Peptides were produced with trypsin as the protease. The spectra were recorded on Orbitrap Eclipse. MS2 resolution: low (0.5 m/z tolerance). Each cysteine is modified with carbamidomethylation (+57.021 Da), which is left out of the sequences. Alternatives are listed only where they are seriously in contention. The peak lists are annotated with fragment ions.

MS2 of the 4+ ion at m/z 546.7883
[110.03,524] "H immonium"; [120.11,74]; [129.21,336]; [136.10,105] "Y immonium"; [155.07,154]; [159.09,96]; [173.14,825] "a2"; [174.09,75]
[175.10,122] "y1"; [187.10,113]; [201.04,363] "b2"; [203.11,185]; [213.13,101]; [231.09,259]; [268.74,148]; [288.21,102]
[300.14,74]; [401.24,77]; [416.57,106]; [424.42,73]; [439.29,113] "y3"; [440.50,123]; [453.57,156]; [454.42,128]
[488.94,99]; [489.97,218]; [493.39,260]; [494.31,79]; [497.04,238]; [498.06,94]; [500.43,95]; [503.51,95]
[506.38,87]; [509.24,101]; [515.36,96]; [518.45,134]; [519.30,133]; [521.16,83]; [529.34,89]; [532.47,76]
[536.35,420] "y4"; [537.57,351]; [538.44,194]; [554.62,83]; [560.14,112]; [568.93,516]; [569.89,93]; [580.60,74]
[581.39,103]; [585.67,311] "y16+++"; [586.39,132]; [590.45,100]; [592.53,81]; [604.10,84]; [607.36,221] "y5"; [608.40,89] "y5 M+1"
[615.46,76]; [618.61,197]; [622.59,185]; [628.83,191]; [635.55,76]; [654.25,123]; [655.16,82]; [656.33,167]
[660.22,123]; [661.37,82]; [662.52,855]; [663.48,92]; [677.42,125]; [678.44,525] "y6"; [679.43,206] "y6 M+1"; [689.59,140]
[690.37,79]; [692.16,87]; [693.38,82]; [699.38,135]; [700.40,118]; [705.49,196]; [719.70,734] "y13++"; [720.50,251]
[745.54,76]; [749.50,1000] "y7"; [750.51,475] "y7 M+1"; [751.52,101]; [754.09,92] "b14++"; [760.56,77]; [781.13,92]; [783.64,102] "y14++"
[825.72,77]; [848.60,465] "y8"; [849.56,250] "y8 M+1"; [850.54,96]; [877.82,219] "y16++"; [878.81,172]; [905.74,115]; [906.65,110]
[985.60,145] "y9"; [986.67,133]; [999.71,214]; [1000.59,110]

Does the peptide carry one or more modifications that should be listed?
No, nothing to report.

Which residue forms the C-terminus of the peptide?
That is arginine (R).

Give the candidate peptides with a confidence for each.
1. AETESTKPELLHVAAAPTYR	99%

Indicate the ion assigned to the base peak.
That peak, m/z 749.50, is y7: the last 7 residues (AAAPTYR), charge 1+.

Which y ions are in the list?
y1, y3, y4, y5, y6, y7, y8, y9, y13, y14 and y16.

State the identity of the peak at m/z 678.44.
m/z 678.44 is y6: the last 6 residues (AAPTYR), charge 1+.